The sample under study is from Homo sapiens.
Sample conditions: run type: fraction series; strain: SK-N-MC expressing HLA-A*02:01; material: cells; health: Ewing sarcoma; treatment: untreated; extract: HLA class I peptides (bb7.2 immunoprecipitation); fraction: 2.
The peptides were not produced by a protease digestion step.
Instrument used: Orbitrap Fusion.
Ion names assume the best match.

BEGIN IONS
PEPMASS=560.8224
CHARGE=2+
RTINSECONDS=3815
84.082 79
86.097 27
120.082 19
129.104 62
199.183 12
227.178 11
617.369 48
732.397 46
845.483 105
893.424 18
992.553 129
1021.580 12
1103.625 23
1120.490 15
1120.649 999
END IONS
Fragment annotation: 617.37 -> y5, 732.40 -> y6, 845.48 -> y7, 992.55 -> y8, 84.08 -> immonium K-NH3, 86.10 -> immonium L/I, 120.08 -> immonium F
Sequences that fit:
1. KFLDTLREV (confident)
PTMs: none | Formula: C51H85N13O15 | Calculated mass: 1119.6288 Da | Precursor mass error: +1.3 ppm | Explained intensity: 28% | Cleavages seen: 4 of 8 | Measured neutral mass: 1119.630 Da | Order taken from the database: T5-V9